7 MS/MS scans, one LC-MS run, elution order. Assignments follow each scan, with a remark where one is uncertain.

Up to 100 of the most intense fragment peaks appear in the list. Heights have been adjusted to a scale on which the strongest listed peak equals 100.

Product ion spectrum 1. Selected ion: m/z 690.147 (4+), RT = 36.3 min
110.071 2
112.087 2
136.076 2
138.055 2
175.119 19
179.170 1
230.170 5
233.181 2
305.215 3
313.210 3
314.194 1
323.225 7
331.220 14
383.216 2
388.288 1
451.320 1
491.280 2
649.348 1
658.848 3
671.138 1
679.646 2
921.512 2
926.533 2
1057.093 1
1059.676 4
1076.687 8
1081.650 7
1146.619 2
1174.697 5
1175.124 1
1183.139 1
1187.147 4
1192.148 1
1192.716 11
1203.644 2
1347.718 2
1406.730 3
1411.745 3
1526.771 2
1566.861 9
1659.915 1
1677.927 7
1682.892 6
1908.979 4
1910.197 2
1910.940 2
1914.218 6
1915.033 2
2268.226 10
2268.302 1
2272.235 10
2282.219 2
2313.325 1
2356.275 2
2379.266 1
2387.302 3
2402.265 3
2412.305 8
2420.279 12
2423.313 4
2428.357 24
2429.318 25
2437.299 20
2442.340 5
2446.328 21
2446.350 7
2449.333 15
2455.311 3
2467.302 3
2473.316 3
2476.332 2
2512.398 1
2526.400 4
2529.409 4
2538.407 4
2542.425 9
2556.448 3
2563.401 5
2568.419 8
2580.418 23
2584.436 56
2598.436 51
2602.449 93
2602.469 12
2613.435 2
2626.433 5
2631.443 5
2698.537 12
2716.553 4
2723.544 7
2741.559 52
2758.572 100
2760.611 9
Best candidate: [TMTpro]-GEASK[TMTpro]PTTADN[Deamidated]K[TMTpro]VVDRR - high, 85% or other - very low, 15%
Protein's organism: Rattus norvegicus
Measured neutral mass: 2756.559 Da
Interpreted peaks:
immonium R-NH3	112.087
y(1)	175.119
cleaved tag	305.215
y(2)-H2O	313.210
y(2)-NH3	314.194
y(2)	331.220
b(2)	491.280
b(4)	649.348
y(6)	1076.687
b(5)	1081.650
y(7)-NH3	1174.697
b(10)	1566.861

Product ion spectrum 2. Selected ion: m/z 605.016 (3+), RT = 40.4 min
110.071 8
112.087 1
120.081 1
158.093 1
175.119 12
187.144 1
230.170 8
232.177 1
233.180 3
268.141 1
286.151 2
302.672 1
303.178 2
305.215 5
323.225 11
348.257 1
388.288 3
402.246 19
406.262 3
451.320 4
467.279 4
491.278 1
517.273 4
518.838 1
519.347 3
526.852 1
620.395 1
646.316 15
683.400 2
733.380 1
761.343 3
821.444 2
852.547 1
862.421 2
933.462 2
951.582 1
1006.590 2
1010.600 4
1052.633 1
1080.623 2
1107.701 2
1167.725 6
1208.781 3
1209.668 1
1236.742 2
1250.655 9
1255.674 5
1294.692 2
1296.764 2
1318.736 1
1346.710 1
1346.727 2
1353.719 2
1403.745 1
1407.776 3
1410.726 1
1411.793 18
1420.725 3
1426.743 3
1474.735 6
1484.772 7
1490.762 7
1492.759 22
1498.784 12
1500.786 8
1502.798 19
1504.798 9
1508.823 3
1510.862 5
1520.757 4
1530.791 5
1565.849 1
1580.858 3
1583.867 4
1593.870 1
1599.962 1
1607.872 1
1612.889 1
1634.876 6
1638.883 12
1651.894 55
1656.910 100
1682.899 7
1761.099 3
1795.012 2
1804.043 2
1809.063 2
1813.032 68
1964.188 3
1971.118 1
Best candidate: [TMTpro]-TLTK[TMTpro]DEDVQR - very high, 99%
Protein's organism: Rattus norvegicus
Measured neutral mass: 1812.026 Da
Peptide ends: one end was not made by the enzyme
Interpreted peaks:
immonium R-NH3	112.087
y(1)-NH3	158.093
y(1)	175.119
y(2)-NH3	286.151
y(2)	303.178
cleaved tag	305.215
y(3)	402.246
b(1)	406.262
y(4)	517.273
b(2)	519.347
b(4)(2+)	526.852
b(3)	620.395
y(5)	646.316
y(6)	761.343
b(5)	1167.725
y(8)	1294.692
b(6)	1296.764
y(9)	1407.776
b(7)	1411.793
b(8)	1510.862
precursor	1813.032

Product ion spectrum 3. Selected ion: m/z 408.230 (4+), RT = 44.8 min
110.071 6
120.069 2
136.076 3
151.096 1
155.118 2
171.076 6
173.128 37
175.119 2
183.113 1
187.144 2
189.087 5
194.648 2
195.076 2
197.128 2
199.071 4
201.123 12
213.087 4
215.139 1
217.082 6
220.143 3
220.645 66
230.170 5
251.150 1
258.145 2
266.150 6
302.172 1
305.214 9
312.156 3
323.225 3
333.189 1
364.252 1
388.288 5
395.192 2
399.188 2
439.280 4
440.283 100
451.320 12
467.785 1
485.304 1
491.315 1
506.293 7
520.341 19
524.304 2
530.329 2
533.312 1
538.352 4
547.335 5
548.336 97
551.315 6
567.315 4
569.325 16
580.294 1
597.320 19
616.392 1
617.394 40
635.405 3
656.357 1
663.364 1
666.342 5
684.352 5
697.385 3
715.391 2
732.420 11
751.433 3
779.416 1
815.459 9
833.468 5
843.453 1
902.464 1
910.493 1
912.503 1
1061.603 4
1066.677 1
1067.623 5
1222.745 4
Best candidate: none found
Measured neutral mass: 1628.891 Da

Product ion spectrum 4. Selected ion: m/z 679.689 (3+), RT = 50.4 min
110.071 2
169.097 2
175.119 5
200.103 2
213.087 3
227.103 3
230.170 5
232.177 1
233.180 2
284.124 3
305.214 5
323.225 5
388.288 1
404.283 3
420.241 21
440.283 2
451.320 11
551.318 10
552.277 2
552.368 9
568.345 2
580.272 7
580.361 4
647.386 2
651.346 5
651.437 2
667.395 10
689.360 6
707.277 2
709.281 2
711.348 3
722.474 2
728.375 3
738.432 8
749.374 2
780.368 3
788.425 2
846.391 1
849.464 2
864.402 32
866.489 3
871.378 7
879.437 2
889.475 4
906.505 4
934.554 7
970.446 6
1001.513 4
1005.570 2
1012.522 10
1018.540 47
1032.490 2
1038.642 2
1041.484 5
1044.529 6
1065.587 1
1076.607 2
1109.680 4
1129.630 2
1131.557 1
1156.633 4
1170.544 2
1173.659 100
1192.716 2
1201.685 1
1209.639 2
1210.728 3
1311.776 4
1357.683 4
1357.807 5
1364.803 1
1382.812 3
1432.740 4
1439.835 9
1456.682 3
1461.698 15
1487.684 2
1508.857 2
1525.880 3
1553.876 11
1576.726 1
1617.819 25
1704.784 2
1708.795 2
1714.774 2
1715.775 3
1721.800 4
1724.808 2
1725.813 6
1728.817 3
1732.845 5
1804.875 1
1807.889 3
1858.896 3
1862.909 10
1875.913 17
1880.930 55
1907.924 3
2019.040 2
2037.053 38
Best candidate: [TMTpro]-VM[Oxidation]C[Carbamidomethyl]C[Carbamidomethyl]VAQQASEK[TMTpro] selected as M+2 - high, 90%
Measured neutral mass: 2036.045 Da (M+2 peak)
Interpreted peaks:
cleaved tag	305.214
b(1)	404.283
y(1)	451.320
b(2)	551.318
y(2)	580.361
y(3)	667.395
b(3)	711.348
y(4)	738.432
y(5)-NH3	849.464
y(5)	866.489
b(4)	871.378
b(5)	970.446
b(6)	1041.484
y(7)	1065.587

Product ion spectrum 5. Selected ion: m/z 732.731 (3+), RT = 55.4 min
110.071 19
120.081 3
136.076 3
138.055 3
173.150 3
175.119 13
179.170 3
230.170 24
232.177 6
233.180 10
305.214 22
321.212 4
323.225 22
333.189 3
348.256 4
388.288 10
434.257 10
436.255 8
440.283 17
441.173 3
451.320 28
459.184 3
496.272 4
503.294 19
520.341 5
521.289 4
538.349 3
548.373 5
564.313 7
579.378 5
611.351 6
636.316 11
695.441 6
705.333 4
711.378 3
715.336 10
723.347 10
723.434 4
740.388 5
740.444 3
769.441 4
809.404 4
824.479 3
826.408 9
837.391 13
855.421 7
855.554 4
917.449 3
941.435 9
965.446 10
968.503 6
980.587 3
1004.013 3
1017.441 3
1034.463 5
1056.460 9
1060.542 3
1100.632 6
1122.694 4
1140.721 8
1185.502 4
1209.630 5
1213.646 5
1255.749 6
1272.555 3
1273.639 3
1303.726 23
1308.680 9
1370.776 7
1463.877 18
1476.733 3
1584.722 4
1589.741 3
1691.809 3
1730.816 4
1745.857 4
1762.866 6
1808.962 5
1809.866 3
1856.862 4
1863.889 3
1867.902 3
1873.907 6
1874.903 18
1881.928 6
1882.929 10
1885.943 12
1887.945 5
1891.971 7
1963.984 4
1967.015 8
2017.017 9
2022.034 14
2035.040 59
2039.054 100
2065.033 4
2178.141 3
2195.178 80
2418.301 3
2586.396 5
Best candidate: [TMTpro]-MQFDDDEK[TMTpro]QK[TMTpro] - high, 90%
Protein's organism: Rattus norvegicus
Measured neutral mass: 2195.171 Da
Peptide ends: one end was not made by the enzyme
Interpreted peaks:
immonium F	120.081
cleaved tag	305.214
b(1)	436.255
y(1)	451.320
b(2)	564.313
y(2)	579.378
b(3)	711.378
b(8)(2+)	809.404
b(4)	826.408
b(5)	941.435
b(6)	1056.460
y(4)	1140.721
b(7)	1185.502
y(5)	1255.749
y(6)	1370.776
b(9)	1745.857

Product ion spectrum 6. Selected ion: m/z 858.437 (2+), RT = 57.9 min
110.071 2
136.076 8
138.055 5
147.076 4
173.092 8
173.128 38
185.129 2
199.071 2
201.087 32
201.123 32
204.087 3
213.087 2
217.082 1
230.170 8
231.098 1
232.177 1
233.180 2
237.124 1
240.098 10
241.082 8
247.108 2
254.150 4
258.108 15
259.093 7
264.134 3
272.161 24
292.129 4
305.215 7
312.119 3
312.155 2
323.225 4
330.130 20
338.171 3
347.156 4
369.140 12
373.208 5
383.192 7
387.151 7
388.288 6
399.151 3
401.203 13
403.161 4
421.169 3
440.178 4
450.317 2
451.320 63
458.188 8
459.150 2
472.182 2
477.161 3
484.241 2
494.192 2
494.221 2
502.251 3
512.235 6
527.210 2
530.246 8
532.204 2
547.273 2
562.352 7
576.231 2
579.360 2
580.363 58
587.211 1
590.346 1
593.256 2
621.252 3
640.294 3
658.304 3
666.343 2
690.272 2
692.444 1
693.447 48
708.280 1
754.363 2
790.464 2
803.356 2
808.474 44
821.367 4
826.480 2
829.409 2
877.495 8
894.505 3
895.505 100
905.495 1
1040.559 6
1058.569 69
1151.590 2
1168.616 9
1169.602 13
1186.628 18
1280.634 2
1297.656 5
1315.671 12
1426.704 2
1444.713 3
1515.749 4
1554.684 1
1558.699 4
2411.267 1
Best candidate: SIAEEQYSDLEK[TMTpro] - very high, 99%
Protein's organism: Rattus norvegicus
Measured neutral mass: 1714.859 Da
Interpreted peaks:
immonium Y	136.076
int(AE-CO)	173.092
a(2)	173.128
int(IA)	185.129
int(AE)	201.087
b(2)	201.123
int(EE-CO)	231.098
int(EQ-H2O)	240.098
int(EE-H2O)	241.082
b(3)-H2O	254.150
int(EQ)	258.108
int(EE)	259.093
int(QY-CO)	264.134
b(3)	272.161
int(QY)	292.129
cleaved tag	305.215
int(AEE-H2O)	312.119
int(AEE)	330.130
int(EEQ-H2O)	369.140
a(4)	373.208
b(4)-H2O	383.192
int(EEQ)	387.151
b(4)	401.203
int(EQY-H2O)	403.161
int(EQY)	421.169
y(1)	451.320
int(AEEQ)	458.188
int(QYSD)	494.192
a(5)	502.251
b(5)-H2O	512.235
b(5)	530.246
y(2)-H2O	562.352
y(2)	580.363
b(6)-H2O	640.294
b(6)	658.304
y(3)	693.447
y(4)-H2O	790.464
b(7)-H2O	803.356
y(4)	808.474
b(7)	821.367
y(5)-H2O	877.495
y(5)	895.505
y(6)-H2O	1040.559
y(6)	1058.569
y(7)-H2O	1168.616
y(7)-NH3	1169.602
y(7)	1186.628
y(8)-H2O	1297.656
y(8)	1315.671
y(9)-H2O	1426.704
y(9)	1444.713
y(10)	1515.749

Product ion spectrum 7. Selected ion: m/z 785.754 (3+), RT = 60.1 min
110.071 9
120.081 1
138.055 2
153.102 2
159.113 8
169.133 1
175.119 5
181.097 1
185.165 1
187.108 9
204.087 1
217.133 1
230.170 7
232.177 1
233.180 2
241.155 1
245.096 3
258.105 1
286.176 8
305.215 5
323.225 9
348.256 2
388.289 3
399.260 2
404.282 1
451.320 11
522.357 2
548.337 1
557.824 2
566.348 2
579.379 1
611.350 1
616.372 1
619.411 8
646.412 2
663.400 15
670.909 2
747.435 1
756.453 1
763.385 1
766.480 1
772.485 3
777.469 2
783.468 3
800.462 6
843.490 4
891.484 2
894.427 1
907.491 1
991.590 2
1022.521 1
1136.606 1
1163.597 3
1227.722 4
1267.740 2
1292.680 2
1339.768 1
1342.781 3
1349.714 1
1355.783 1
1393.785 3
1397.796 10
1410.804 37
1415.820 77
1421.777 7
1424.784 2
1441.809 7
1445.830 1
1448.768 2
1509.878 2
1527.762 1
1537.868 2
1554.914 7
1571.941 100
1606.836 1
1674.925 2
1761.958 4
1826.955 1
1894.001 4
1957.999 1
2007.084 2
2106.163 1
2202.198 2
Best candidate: SVVLMSHLGRPDGVPM[Oxidation]PDK[TMTpro] - high, 90%
Protein's organism: Rattus norvegicus
Measured neutral mass: 2354.240 Da
Interpreted peaks:
immonium H	110.071
a(2)	159.113
b(2)	187.108
b(3)	286.176
cleaved tag	305.215
b(4)	399.260
y(1)	451.320
y(2)-H2O	548.337
y(2)	566.348
y(3)	663.400
y(5)-CH4SO	843.490
y(5)	907.491
b(12)	1292.680
y(11)-CH4SO	1424.784
b(14)	1448.768
y(12)-CH4SO	1537.868
y(13)-CH4SO	1674.925
y(14)-CH4SO	1761.958

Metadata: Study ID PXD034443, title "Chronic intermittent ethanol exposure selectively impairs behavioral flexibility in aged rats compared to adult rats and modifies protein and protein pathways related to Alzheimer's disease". Source organism: Rattus norvegicus. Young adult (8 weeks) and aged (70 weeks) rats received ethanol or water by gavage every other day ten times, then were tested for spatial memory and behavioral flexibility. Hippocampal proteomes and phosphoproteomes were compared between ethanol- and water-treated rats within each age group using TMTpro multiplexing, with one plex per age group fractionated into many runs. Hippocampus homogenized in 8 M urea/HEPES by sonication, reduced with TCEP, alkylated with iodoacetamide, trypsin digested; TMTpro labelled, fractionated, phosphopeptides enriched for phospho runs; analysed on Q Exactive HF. Sample details: material: hippocampus; time: young adult (8 weeks old at start); tmt mix: ethanol gavage and water gavage rats; fraction: 1. The proteins were cleaved with trypsin. MS used: Q Exactive HF.